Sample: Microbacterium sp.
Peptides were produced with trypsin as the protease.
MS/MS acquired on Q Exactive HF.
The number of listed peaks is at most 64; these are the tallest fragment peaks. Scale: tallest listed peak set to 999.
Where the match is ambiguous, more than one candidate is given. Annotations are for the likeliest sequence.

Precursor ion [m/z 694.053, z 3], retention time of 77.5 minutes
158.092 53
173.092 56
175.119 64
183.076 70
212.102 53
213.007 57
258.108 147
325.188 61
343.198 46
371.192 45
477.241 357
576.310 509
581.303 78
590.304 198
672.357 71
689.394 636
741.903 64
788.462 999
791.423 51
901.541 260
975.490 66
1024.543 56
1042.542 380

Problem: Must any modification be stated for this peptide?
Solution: The answer is no.

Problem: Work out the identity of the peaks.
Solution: 175.119 is y1 +R; 477.241 is y5; 576.310 is y6 +V; 689.394 is y7 +L; 788.462 is y8 +V; 901.541 is y9 +I; 741.903 is y14++; 258.108 is b3 +EAG; 371.192 is b4 +I; 343.198 is b7++ +KVS; 1042.542 is b10 +EID; 590.304 is b11++ +H; 158.092 is y1-NH3; 183.076 is b2-H2O; 581.303 is b11-H2O++; 173.092 is a2

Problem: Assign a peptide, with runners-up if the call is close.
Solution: {"EAGIKVSEIDHIVLVGGSTR": 0.99}

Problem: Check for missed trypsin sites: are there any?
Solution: Number missed: 1, directly after K5.

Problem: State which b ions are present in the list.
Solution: b3, b4, b7, b10 and b11.

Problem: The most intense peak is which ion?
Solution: m/z 788.462 is assigned as y8, that is, the last 8 residues (VLVGGSTR), charge 1+.